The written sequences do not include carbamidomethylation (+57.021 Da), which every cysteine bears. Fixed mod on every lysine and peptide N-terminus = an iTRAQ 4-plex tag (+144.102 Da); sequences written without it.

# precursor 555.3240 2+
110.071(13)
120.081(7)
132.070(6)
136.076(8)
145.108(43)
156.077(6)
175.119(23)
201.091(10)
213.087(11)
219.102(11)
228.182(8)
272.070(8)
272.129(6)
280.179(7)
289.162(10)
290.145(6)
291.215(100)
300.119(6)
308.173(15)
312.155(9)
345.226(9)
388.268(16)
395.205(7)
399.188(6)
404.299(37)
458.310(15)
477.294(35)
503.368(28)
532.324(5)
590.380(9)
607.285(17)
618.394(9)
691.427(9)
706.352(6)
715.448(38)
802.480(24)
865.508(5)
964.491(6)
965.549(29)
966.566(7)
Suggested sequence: YSPDVLK
Match confidence: 0.99
Elemental formula: C46[13C]6H84N10[15N]2O14
Monoisotopic mass: 1108.6372 Da
Explained intensity: 59%
Bonds covered: 6 of 6
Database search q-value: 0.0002
Source protein: Proteasome adapter and scaffold protein ECM29 (Ecpas, Q6PDI5)
Residues: 1464-1470
Taxon: Mus musculus
Order not fixed by the main ion series: none
Fragment annotation: y1 291.215, cleaved tag 145.108, y5 715.448, y2 404.299, y3 503.368, y6 802.480, b4 607.285, b1 308.173, PD internal 213.087, PDV internal 312.155, y4 618.394, Y immonium 136.076, a1 280.179, b2 395.205, b5 706.352, SPD internal 300.119, SPDV internal 399.188

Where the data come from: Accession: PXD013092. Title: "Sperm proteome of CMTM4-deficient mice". Organism: Mus musculus. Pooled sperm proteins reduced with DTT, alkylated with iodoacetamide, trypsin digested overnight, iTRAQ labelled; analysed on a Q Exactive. The sample: material: sperm; itraq mix: Cmtm4 knockout and wild type. Digest: trypsin. The spectra were recorded on Q Exactive.